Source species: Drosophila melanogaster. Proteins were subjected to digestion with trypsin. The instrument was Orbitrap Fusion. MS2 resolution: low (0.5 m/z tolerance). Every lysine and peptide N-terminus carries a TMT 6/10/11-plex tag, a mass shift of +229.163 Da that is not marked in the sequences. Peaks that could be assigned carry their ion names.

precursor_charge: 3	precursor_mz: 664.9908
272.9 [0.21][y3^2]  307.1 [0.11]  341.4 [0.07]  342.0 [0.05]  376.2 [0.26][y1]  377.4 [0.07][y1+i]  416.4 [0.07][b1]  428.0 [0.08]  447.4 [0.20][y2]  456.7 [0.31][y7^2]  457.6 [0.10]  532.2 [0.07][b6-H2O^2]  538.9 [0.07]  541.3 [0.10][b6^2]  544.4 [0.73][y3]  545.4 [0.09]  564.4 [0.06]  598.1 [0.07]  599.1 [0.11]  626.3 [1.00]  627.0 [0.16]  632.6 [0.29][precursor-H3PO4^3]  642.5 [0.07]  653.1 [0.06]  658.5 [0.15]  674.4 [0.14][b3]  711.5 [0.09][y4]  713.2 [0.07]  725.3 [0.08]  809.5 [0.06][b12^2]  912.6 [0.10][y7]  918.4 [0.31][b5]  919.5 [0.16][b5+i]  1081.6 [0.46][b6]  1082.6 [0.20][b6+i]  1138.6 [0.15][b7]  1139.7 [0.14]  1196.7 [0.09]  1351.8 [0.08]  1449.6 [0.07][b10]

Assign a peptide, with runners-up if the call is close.
WEEPFYGGSS[+79.9663]PAK
Match confidence: 0.95
Close rivals: none in contention

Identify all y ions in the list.
y1, y2, y3, y4 and y7.